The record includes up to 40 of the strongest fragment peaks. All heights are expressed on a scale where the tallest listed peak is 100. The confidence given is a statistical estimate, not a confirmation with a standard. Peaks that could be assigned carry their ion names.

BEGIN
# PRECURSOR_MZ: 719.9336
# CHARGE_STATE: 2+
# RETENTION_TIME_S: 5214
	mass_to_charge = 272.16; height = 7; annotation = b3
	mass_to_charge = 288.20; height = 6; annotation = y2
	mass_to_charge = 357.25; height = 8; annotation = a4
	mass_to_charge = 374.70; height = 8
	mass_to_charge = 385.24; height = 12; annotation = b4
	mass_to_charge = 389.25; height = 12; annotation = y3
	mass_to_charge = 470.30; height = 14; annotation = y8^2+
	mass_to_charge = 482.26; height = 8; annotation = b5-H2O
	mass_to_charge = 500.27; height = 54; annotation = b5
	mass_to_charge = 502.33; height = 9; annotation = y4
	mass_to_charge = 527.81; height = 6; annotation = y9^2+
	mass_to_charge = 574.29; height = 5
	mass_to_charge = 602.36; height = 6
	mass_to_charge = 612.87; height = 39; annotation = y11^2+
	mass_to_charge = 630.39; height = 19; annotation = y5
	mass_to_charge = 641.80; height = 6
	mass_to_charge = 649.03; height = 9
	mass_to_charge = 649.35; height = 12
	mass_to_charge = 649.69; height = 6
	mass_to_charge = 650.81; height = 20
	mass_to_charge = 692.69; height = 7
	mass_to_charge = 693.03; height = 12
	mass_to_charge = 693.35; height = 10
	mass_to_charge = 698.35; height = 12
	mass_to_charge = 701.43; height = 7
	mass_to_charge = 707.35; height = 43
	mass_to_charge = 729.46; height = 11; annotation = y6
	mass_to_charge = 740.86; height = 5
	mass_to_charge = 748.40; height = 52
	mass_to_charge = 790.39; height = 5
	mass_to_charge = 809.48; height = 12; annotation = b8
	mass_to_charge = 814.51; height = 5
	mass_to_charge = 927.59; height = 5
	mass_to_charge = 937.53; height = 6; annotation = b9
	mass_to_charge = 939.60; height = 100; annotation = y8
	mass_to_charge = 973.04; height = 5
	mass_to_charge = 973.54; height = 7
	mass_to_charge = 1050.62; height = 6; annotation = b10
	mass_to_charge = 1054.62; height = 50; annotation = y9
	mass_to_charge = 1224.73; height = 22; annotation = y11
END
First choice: TIGLDPIVQITLR
ID confidence: secure, 99%
Modifications: none | Molecular formula: C65H115N17O19 | Bonds covered: 9 of 12

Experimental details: The digestion used trypsin. Peptides were fragmented with CID and the spectra were recorded on LTQ Orbitrap Velos.